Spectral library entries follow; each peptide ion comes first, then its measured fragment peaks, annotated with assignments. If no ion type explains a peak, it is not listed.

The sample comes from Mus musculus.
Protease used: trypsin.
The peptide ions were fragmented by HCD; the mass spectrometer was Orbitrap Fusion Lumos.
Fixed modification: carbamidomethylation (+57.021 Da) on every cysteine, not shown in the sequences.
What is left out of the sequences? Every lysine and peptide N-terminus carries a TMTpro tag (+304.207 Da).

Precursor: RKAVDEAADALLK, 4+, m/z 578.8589
(282.706 45) y(2)^2+; (305.215 55) cleaved tag; (393.588 163) b(5)^3+; (436.603 50) b(6)^3+; (451.320 999) y(1); (460.281 40) b(7)^3+
(483.961 53) b(8)^3+; (522.303 931) b(9)^3+; (545.983 390) b(10)^3+; (564.405 741) y(2); (583.678 31) b(11)^3+; (589.880 152) b(5)^2+
(645.885 21) b(6)-17^2+; (654.401 82) b(6)^2+; (677.489 105) y(3); (689.919 78) b(7)^2+; (718.443 17) internal KAVD; (725.439 82) b(8)^2+
(748.525 42) y(4); (773.949 16) b(9)-18^2+; (774.439 39) b(9)-17^2+; (782.952 998) b(9)^2+; (809.963 21) b(10)-17^2+; (818.470 611) b(10)^2+
(863.551 22) y(5); (875.012 110) b(11)^2+
Est. probability: 99%

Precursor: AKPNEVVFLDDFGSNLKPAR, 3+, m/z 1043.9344
(175.119 279) y(1); (305.215 458) cleaved tag; (326.183 114) y(3)-17; (341.147 124) internal PNE; (343.210 506) y(3); (348.257 328) a(1)
(376.252 267) b(1); (404.782 248) b(2)^2+; (440.215 144) internal PNEV; (574.851 827) b(5)^2+; (624.384 999) b(6)^2+; (647.381 168) y(9)^2+
(647.885 267) y(9)^2+ M+1; (673.919 523) b(7)^2+; (704.897 227) y(10)^2+; (747.452 298) b(8)^2+; (775.514 171) y(4); (780.560 160) a(2)
(808.555 656) b(2); (1038.259 139) prec-17^3+; (1146.692 339) y(8); (1293.763 493) y(9); (1408.794 366) y(10); (1523.812 256) y(11)
(1636.890 200) y(12); (1783.978 260) y(13)
Est. probability: 99%

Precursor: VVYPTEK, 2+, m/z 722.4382
(136.076 34) imm. Y; (305.214 370) cleaved tag; (376.288 271) a(1); (404.283 756) b(1); (451.320 777) y(1); (475.356 34) a(2)
(503.351 638) b(2); (580.363 110) y(2); (638.421 97) a(3); (666.415 497) b(3); (681.409 80) y(3); (760.456 35) y(4)-18
(778.464 999) y(4); (864.517 33) b(5); (941.527 387) y(5); (993.558 55) b(6); (1040.595 212) y(6)
Est. probability: 99%

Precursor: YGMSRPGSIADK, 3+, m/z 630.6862
(305.215 338) cleaved tag; (450.241 245) b(5)^2+; (451.320 999) y(1); (468.279 164) b(1); (525.299 102) b(2); (566.348 195) y(2)
(624.684 82) prec-18^3+; (637.385 265) y(3); (656.339 137) b(3); (711.891 116) y(11)^2+; (720.368 713) b(11)^2+; (881.462 177) b(5)-18
(882.450 308) b(5)-17; (899.475 79) b(5); (991.575 256) y(7)
Est. probability: 99%

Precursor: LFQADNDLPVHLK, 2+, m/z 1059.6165
(110.071 174) imm. H; (223.155 34) internal HL-28; (251.150 61) internal HL; (305.215 361) cleaved tag; (334.188 97) internal PVH; (390.304 343) a(1)
(416.141 37) internal ADND; (418.299 816) b(1); (447.272 117) internal LPVH; (451.321 738) y(1); (537.374 71) a(2); (564.405 637) y(2)
(565.367 369) b(2); (665.436 88) a(3); (693.427 389) b(3); (701.464 916) y(3); (764.465 205) b(4); (777.913 42) b(11)^2+
(800.535 90) y(4); (879.491 335) b(5); (897.586 999) y(5); (993.531 117) b(6); (1010.670 428) y(6); (1091.536 57) b(7)-17
(1108.561 926) b(7); (1125.698 54) y(7); (1193.648 73) a(8); (1204.614 38) b(8)-17; (1221.646 505) b(8); (1239.738 141) y(8)
(1318.700 79) b(9); (1354.769 85) y(9); (1417.765 156) b(10); (1425.800 78) y(10); (1526.832 47) a(11); (1554.828 85) b(11)
(1700.927 99) y(12)
Est. probability: 99%